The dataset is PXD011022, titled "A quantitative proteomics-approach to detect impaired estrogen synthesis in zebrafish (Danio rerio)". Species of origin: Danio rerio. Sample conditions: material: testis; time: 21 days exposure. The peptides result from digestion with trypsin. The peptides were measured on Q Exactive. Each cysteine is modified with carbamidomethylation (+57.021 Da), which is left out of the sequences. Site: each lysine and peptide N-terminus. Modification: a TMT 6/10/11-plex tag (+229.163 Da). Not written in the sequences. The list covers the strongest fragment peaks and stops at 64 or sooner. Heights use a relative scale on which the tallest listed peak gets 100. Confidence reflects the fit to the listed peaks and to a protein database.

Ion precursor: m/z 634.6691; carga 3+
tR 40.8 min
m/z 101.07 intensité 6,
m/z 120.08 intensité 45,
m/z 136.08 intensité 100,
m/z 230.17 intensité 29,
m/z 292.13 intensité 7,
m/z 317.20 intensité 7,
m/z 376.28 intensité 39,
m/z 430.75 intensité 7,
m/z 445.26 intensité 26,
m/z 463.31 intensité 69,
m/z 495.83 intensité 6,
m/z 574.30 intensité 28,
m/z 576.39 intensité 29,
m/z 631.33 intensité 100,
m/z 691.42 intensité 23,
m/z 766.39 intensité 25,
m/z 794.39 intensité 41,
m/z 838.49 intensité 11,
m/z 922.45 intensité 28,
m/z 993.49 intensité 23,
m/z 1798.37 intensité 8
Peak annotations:
m/z 376.28: y1 +K
m/z 463.31: y2 +S
m/z 576.39: y3 +I
m/z 691.42: y4 +D
m/z 838.49: y5 +F
m/z 317.20: b1 +S
m/z 445.26: b2 +Q
m/z 574.30: b3 +E
m/z 631.33: b4 +G
m/z 794.39: b5 +Y
m/z 922.45: b6 +Q
m/z 993.49: b7 +A
m/z 766.39: a5
m/z 292.13: internal YQ
m/z 101.07: Imm-Q
m/z 120.08: Imm-F
m/z 136.08: Imm-Y
m/z 230.17: cleaved tag
Assignment: SQEGYQAAFDISK
Assignment confidence: 99%
Modifications: only the fixed ones | Formula: C79[13C]8H134N18[15N]2O27 | Calculated monoisotopic mass: 1900.9936 Da | Precursor mass error: -4.3 ppm | Intensity explained: 97% | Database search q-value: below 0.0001 | From protein: 14-3-3 protein zeta/delta (ywhaz, B8JLJ3) | Protein positions: 144-156 | Measured neutral mass: 1900.985 Da